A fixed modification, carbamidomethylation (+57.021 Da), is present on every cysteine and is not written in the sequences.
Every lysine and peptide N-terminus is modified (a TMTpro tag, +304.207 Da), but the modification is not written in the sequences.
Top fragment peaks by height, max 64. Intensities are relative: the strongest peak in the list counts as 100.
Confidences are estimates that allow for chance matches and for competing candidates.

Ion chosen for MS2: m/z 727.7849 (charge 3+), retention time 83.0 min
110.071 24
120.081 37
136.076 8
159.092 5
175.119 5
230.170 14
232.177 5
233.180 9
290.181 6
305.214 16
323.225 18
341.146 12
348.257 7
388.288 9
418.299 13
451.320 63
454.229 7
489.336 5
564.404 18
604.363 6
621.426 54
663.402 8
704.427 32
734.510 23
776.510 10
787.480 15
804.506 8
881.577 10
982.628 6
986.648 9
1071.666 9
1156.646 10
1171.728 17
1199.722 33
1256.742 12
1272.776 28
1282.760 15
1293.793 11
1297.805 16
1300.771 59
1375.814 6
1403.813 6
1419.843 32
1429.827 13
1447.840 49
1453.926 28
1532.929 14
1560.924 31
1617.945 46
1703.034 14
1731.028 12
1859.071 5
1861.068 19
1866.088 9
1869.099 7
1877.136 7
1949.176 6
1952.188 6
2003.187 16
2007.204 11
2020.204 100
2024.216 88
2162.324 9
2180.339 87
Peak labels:
ion	m/z
y1	451.320
y2	564.404
y3	621.426
y4	734.510
y5	881.577
y6	982.628
y12^2+	787.480
b4	804.506
b7	1071.666
b8	1199.722
b9	1300.771
b10	1447.840
b11	1560.924
b12	1617.945
b13	1731.028
b9-H2O	1282.760
b10-H2O	1429.827
a4	776.510
a8	1171.728
a9	1272.776
a10	1419.843
a11	1532.929
a13	1703.034
Imm-F	120.081
cleaved tag	305.214
Hits: {"FRPVPLGQTFLGIK": 0.99}
Mods: only the fixed ones
Molecular formula: C92[13C]14H171N21[15N]4O23
Theoretical neutral mass: 2180.3331 Da
Matched intensity: 49%
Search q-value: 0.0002
Protein match: Activating signal cointegrator 1 complex subunit 3 (Ascc3, F1LPQ2)
Protein positions: 677-690
Neutral mass: 2180.333 Da
Residues the ladder does not order: F1-R2, P3-V4, P5-G7

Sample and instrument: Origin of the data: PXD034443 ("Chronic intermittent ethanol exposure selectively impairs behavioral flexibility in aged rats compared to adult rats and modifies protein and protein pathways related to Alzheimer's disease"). The sample under study is from Rattus norvegicus. Sample conditions: material: hippocampus; time: aged (70 weeks old at start); tmt mix: ethanol gavage and water gavage rats; fraction: 6. The proteins had been digested by trypsin. Instrument for these spectra: Q Exactive HF.